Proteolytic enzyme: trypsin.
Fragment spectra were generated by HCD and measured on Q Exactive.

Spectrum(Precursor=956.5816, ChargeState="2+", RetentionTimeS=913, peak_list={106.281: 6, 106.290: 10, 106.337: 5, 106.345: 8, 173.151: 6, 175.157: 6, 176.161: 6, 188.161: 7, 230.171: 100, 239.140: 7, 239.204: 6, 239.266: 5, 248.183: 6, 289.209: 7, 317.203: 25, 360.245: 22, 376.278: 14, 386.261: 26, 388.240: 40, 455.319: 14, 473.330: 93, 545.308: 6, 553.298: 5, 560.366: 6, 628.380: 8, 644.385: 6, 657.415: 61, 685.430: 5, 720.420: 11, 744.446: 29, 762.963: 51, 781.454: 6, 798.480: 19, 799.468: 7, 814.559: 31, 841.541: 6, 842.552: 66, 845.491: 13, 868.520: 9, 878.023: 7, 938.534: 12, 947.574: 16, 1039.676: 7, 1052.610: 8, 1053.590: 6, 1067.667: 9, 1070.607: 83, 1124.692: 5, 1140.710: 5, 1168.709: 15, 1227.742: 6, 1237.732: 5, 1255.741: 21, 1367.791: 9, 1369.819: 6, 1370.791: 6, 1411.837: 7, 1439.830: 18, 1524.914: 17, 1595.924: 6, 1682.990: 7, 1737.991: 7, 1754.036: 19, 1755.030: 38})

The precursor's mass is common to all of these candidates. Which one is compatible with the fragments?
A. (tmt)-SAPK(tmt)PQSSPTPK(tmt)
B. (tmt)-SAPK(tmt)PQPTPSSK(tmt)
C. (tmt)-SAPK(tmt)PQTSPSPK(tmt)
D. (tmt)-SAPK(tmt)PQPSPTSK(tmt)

Result: C, (tmt)-SAPK(tmt)PQTSPSPK(tmt). For the b and y ions, the match counts are 14 for A, 11 for B, 19 for C and 11 for D.

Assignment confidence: 0.99
Peak assignments: 230.171 is tag ion; 289.209 is a1; 317.203 is b1; 360.245 is a2; 376.278 is y1; 388.240 is b2; 455.319 is y2-H2O; 473.330 is y2; 560.366 is y3; 628.380 is b8^2+; 657.415 is y4; 720.420 is b10^2+; 744.446 is y5; 762.963 is y10^2+; 798.480 is y11^2+; 814.559 is a4; 842.552 is b4; 845.491 is y6; 947.574 is prec-H2O^2+; 1039.676 is a6; 1052.610 is y8-H2O; 1053.590 is y8-NH3; 1067.667 is b6; 1070.607 is y8; 1140.710 is a7; 1168.709 is b7; 1227.742 is a8; 1237.732 is b8-H2O; 1255.741 is b8; 1411.837 is a10; 1439.830 is b10; 1524.914 is y10